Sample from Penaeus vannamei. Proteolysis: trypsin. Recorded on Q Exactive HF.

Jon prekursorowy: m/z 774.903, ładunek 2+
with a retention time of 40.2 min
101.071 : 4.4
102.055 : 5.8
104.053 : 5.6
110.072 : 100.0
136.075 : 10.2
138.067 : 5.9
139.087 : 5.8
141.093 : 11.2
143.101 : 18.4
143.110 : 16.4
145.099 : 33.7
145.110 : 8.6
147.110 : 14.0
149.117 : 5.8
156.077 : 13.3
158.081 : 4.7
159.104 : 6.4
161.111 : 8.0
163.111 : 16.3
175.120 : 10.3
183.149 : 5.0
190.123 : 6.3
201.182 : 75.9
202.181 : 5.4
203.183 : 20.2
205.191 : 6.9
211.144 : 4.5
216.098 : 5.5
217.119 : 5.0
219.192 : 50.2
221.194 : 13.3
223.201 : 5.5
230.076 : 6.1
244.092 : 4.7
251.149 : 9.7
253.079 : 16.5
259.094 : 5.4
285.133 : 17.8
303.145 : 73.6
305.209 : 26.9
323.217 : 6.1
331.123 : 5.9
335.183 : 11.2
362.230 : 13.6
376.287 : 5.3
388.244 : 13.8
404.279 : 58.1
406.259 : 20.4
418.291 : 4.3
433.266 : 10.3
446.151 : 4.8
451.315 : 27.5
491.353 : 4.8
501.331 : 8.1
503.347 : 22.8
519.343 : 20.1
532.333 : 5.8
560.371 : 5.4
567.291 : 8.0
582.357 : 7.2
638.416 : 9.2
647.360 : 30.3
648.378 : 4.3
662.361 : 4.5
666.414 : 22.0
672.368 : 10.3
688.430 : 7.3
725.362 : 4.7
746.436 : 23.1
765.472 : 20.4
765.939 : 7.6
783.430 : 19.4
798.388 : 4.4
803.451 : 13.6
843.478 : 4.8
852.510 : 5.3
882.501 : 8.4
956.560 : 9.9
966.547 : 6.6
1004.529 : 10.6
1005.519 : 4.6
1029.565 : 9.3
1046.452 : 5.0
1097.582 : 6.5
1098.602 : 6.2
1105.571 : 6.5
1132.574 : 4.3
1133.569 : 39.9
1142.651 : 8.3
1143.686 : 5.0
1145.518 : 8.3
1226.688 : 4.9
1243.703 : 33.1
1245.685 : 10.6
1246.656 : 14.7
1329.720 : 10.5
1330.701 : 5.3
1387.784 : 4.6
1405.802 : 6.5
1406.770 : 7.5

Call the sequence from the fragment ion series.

A precursor at m/z 774.903 with charge 2+ means a neutral mass of 1547.791 Da.

y series from the C-terminal end, starting value H2O + H+ (19.018):
y2 303.145: +284.127 = a gap that could be F + H
y? 1046.452: +743.307 = a gap, not read here
y? 1145.518: +99.066 = V
Intact peptide (MH+) less the final y ion: 403.28 = V with the terminal +304.21

b ions: N-terminus first, starting mass one proton (1.007):
b1 404.279: +403.272 = V with the terminal +304.21
b2 503.347: +99.068 = V
b3 560.371: +57.024 = G
b4 688.430: +128.059 = Q
b5 803.451: +115.021 = D
b7 1004.529: +201.078 = a gap that could be N + S
b8 1133.569: +129.040 = E
b9 1246.656: +113.087 = L/I
What is left from the last b ion to MH+ less water: 284.13 = a gap that could be F + H

These steps get as far as [+304.2054]-VVGQD[gap 201.078]EL[gap 284.127], leaving the gaps open. Read L as L or I.

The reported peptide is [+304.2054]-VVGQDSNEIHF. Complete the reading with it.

- SN: calculated 201.075, observed 201.078
- HF: calculated 284.127, observed 284.127
Calculated mass 1547.789 Da; observed 1547.791 Da.

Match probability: 0.99
Peak labels: 101.071 (imm. Q) | 102.055 (imm. E) | 110.072 (imm. H) | 285.133 (y2-H2O) | 303.145 (y2) | 331.123 (internal-QDS) | 376.287 (a1) | 404.279 (b1) | 446.151 (internal-DSNE) | 503.347 (b2) | 560.371 (b3) | 688.430 (b4) | 803.451 (b5) | 1004.529 (b7) | 1046.452 (y9) | 1105.571 (a8) | 1133.569 (b8) | 1145.518 (y10) | 1246.656 (b9)